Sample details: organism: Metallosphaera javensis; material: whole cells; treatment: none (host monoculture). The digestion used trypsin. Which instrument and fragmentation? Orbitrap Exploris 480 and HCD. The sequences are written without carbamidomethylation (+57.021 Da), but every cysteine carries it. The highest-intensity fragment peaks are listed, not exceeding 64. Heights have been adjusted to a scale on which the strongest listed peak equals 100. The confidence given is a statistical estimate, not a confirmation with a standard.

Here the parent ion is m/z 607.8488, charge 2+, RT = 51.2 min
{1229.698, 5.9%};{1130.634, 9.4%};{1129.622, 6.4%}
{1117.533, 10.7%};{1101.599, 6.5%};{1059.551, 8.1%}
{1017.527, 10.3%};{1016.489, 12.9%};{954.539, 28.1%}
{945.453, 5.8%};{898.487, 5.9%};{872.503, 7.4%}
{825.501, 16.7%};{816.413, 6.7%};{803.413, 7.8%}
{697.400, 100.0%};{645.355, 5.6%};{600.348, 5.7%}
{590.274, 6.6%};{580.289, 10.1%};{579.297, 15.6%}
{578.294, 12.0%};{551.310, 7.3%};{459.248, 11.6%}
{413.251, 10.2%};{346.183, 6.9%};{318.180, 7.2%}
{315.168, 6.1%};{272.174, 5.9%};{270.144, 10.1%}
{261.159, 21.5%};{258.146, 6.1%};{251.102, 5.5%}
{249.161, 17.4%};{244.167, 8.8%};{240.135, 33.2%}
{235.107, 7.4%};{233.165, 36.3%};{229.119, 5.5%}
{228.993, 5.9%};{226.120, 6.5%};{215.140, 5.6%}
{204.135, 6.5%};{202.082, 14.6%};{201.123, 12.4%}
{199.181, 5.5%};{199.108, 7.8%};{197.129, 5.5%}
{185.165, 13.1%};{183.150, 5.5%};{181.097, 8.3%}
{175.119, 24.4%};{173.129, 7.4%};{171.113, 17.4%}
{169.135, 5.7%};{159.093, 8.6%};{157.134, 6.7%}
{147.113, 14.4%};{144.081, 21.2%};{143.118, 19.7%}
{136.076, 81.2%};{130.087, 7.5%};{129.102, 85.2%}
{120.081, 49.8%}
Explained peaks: 175.119 is y1 +R | 272.174 is y2 +P | 600.348 is y5 +NIT | 697.400 is y6 +P | 825.501 is y7 +K | 413.251 is y7++ | 954.539 is y8 +E | 1101.599 is y9 +F | 551.310 is y9++ | 261.159 is b2 +IF | 233.165 is a2 | 120.081 is Imm-F
Shortlist: {"IFEKPNITPR": "99%"}
Modifications: none | Chemical formula: C56H91N15O15 | Calculated monoisotopic mass: 1213.6819 Da | Precursor error: +0.9 ppm | Intensity explained: 33% | Cleavage: one end was not made by the enzyme